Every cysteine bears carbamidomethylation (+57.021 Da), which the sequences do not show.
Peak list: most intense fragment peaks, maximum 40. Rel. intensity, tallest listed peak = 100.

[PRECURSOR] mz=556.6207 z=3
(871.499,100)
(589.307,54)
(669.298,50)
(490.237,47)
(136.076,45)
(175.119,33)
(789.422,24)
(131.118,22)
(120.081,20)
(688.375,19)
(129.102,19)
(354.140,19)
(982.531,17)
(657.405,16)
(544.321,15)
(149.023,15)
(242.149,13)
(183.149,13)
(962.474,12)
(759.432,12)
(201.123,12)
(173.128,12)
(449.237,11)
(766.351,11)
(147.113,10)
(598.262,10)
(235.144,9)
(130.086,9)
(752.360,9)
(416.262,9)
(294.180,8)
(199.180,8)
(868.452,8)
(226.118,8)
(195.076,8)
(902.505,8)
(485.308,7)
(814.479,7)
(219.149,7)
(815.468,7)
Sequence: TDHPFAPITVVSNNR
P(correct): 99%
Mods: none
Formula: C73H114N22O23
Mass error: -1.5 ppm
Cleavages seen: 9 of 14
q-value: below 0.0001
From protein: Putative gelsolin (G4VIJ1)
Observed mass: 1666.840 Da
Residues the ladder does not order: T1-H3, P4-F5, S12-N14
Peak assignments: {"120.08": "F immonium", "173.13": "int TV-CO", "175.12": "y1", "201.12": "int TV", "354.14": "b3", "490.24": "y4", "589.31": "y5", "598.26": "b5", "669.30": "b6", "688.38": "y6", "766.35": "b7", "789.42": "y7", "902.51": "y8", "962.47": "b9-H2O", "982.53": "y9-NH3"}

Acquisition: Sample: Schistosoma mansoni. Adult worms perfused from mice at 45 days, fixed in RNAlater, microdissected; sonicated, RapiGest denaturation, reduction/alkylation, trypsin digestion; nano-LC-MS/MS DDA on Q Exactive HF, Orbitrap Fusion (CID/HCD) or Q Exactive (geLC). The sample: material: male posterior third (back end); time: adult, 45 days after mouse infection; sex: male. The peptides come from proteins digested with trypsin.